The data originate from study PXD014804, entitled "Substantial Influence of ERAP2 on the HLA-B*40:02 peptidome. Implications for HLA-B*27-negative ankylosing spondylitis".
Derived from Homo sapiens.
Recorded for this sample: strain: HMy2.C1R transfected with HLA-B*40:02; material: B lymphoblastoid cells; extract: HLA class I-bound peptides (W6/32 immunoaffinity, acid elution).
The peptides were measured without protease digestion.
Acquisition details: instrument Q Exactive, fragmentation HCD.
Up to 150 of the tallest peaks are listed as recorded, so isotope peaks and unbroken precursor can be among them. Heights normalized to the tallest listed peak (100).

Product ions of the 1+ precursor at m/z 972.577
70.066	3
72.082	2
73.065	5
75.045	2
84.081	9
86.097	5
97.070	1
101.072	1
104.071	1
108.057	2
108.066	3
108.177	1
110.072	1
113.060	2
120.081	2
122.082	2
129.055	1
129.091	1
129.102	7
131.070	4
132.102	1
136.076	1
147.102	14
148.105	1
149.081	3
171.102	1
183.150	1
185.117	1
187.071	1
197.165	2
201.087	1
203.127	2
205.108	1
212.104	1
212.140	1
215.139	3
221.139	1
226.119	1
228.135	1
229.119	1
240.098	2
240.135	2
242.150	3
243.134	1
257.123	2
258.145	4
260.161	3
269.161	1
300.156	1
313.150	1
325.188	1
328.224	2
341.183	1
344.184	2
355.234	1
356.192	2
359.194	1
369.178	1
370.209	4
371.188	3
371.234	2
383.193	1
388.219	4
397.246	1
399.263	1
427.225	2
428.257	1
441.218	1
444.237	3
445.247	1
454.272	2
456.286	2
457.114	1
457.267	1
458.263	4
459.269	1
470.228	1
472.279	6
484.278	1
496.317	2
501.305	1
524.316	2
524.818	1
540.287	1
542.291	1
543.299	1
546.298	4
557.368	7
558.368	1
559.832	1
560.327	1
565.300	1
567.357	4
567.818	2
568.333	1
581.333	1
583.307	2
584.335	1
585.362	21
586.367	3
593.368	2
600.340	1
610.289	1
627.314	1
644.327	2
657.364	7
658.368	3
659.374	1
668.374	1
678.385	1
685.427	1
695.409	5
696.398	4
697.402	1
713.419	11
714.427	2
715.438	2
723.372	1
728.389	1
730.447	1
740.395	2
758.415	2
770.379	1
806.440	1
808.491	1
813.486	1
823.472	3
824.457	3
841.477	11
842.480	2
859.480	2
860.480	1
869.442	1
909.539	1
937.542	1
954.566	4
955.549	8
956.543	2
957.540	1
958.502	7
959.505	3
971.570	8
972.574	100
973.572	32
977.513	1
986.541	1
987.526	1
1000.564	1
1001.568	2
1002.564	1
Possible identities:
#1 KETLIQQL, 0.99
Mods: none
Molecular formula: C43H77N11O14
Calculated mass: 971.5651 Da
Intensity explained: 57%
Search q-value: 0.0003
Protein match: Kinesin-like protein KIF20B (KIF20B, Q96Q89)
Neutral mass: 971.570 Da
Residues the ladder does not order: K1-E2
Annotation: 84.081 immonium K-NH3; 86.097 immonium L/I; 101.072 immonium Q; 132.102 y1; 242.150 y2-H2O; 258.145 b2; 260.161 y2; 328.224 TLI internal; 344.184 ETL internal; 355.234 LIQ internal; 359.194 b3; 370.209 y3-H2O; 388.219 y3; 454.272 b4-H2O; 456.286 TLIQ internal; 457.267 ETLI internal; 472.279 b4; 484.278 y4-NH3; 501.305 y4; 557.368 a5; 558.368 a5+i; 567.357 b5-H2O; 568.333 b5-NH3; 585.362 b5; 586.367 b5+i; 685.427 a6; 695.409 b6-H2O; 696.398 b6-NH3; 697.402 b6-NH3+i; 713.419 b6; 714.427 b6+i; 813.486 a7; 823.472 b7-H2O; 824.457 b7-NH3; 841.477 b7; 842.480 b7+i; 954.566 precursor-H2O; 955.549 precursor-NH3; 972.574 precursor; 973.572 precursor+i